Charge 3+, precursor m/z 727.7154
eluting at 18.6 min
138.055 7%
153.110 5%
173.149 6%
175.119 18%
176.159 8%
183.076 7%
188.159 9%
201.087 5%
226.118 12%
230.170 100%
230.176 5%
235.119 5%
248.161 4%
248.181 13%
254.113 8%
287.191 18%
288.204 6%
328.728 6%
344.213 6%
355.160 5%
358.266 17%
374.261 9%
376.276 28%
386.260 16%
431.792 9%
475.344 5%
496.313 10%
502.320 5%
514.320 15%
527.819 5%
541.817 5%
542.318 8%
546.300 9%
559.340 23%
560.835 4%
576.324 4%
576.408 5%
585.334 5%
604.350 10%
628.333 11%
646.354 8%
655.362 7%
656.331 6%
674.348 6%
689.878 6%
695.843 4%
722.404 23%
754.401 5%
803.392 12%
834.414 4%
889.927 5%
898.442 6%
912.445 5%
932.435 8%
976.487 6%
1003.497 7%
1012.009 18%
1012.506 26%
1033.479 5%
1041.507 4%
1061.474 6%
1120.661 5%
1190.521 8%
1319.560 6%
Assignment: [+229.1629]-GVQC[+57.0215]EEEEEEK[+229.1629]K[+229.1629] [near certain, 99%]
Modified residues: a TMT 6/10/11-plex tag on the N-terminus, carbamidomethylation on C4, a TMT 6/10/11-plex tag on K11 and a TMT 6/10/11-plex tag on K12
Elemental formula: C83[13C]12H156N19[15N]3O33S
Monoisotopic mass: 2180.1239 Da
Error: +0.2 ppm
Intensity explained: 47%
Bonds covered: 10 of 11
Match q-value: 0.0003
Species: Rattus norvegicus
Precursor neutral mass: 2180.124 Da
Annotated peaks: 230.170: tag ion, 287.191: b1, 358.266: a2, 376.276: y1, 386.260: b2, 431.792: y3²⁺, 496.313: y4²⁺, 514.320: b3, 560.835: y5²⁺, 646.354: a4, 674.348: b4, 689.878: y7²⁺, 754.401: y8²⁺, 803.392: b5, 834.414: y9²⁺, 889.927: y10-NH3²⁺, 898.442: y10²⁺, 932.435: b6, 1033.479: a7, 1061.474: b7, 1120.661: y5, 1190.521: b8, 1319.560: b9

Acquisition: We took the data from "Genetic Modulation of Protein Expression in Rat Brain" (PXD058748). Sample source (organism): Rattus norvegicus. Recorded for this sample: material: whole brain. Peptides were generated by digestion with trypsin. Data were collected with HCD fragmentation on Orbitrap Fusion.